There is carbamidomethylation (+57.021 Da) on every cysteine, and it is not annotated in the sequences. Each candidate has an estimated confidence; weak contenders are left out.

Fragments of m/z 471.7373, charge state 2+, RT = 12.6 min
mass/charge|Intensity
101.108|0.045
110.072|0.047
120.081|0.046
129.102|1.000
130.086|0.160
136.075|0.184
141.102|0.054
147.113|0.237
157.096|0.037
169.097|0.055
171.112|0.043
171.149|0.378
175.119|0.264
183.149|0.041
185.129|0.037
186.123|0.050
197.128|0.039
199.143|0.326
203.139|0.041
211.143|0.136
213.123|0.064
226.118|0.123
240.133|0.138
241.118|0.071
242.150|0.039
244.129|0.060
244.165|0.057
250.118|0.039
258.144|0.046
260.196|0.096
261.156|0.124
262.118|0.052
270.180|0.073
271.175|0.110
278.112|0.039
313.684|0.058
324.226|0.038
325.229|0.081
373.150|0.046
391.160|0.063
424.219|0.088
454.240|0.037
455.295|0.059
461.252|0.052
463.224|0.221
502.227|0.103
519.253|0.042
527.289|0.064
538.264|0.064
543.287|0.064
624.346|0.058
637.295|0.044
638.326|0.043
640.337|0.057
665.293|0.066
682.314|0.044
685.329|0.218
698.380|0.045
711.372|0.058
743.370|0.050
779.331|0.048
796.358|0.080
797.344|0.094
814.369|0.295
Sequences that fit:
  KEFNYNK (firm, 99%)
Modifications: none
Calculated monoisotopic mass: 941.4607 Da
Error: -0.7 ppm
Bond coverage: 6 of 6
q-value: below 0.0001
Observed mass: 941.460 Da
Peak identities:
a1 101.108
immonium F 120.081
y1-H2O 129.102
y1-NH3 130.086
immonium Y 136.075
y1 147.113
b2-H2O 240.133
b2-NH3 241.118
y2-NH3 244.129
b2 258.144
y2 261.156
internal-EFN-H2O 373.150
internal-EFN 391.160
y3 424.219
parent-NH3++ 463.224
b4-NH3 502.227
b4 519.253
y4 538.264
b5-NH3 665.293
b5 682.314
y5 685.329
b6-NH3 779.331
b6 796.358
y6-NH3 797.344
y6 814.369

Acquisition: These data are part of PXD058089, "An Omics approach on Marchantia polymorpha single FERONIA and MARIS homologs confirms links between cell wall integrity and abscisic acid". The sample was sourced from Marchantia polymorpha. Sample conditions: run type: fraction series; material: thallus with rhizoids; pooled conditions: Tak-1, Tak-2, Mpfer-1, Mpmri-1; extract: strong cation exchange fractionation; fraction: SCX fraction 8. Cleavage enzyme: trypsin. Run on Q Exactive Plus, fragmented with HCD.